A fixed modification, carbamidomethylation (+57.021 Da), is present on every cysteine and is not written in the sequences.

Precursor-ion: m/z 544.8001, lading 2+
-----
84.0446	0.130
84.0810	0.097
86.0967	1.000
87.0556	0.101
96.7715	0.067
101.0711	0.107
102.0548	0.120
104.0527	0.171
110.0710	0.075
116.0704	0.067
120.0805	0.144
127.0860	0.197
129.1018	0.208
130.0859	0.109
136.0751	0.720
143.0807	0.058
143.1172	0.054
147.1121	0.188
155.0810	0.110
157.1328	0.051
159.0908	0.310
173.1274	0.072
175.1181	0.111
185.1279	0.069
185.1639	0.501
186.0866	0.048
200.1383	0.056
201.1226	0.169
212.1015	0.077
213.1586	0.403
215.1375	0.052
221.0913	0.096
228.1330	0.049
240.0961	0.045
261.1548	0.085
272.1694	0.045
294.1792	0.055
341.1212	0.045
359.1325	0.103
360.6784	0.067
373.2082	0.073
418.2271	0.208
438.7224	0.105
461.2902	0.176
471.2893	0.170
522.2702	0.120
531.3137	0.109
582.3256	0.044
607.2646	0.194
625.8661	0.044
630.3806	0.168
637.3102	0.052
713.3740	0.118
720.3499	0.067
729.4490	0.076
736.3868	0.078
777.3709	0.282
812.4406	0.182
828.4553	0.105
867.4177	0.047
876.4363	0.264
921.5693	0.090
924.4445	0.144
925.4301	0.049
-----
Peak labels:
86.0967,immonium L/I
104.0527,immonium M
175.1181,y1
185.1639,a2
213.1586,b2
228.1330,GLG internal
272.1694,y2
360.6784,y6^2
438.7224,y8^2
607.2646,y5
713.3740,y7-CH4SO
720.3499,y6
777.3709,y7
812.4406,y8-CH4SO
876.4363,y8
Ranking:
  LVVGLGM(+15.99)MPR - about even
  LVVGLGMM(+15.99)PR - about even
These differ only in where the modification sits.
Measured neutral mass: 1087.586 Da

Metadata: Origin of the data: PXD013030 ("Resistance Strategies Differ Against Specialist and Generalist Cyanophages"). The sample: organism: Synechococcus; treatment: cyanophage infection. The digest was prepared with trypsin. The peptide ions were fragmented by HCD; the mass spectrometer was Q Exactive.